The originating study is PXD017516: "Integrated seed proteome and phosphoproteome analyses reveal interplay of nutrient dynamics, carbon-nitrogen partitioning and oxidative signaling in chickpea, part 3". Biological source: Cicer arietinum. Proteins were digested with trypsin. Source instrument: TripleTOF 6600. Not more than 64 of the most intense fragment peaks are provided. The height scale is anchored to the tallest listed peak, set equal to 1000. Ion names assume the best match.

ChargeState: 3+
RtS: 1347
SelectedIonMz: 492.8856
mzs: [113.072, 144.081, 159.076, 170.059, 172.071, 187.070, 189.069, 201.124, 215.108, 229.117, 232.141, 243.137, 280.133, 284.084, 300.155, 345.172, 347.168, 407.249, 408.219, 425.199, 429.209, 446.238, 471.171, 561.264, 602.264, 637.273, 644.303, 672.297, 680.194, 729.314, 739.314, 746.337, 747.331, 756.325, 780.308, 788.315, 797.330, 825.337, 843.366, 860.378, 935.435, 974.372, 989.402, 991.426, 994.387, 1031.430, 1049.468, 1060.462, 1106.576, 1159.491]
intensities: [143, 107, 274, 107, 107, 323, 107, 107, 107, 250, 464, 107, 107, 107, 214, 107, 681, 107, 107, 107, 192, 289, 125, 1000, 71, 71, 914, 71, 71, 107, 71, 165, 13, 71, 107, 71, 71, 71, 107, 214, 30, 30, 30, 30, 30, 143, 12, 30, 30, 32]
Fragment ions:
159.076: a_2
172.071: int(NG)
187.070: b_2
189.069: int(GM)
215.108: y_4-NH3(2+)
232.141: y_2
300.155: b_3
347.168: y_3
429.209: y_4-NH3
446.238: y_4
561.264: y_5
637.273: y_12-NH3(2+)
672.297: y_6-NH3
729.314: y_7-NH3
746.337: y_7
788.315: b_8
843.366: y_8-NH3
860.378: y_8
991.426: y_9
1031.430: b_10
1159.491: y_11-H2O
Plausible peptides:
1. DAIEGMNGQDVDGR - very high
Mods: none; Calculated monoisotopic mass: 1475.6311 Da; Species: Cicer arietinum; Measured neutral mass: 1475.635 Da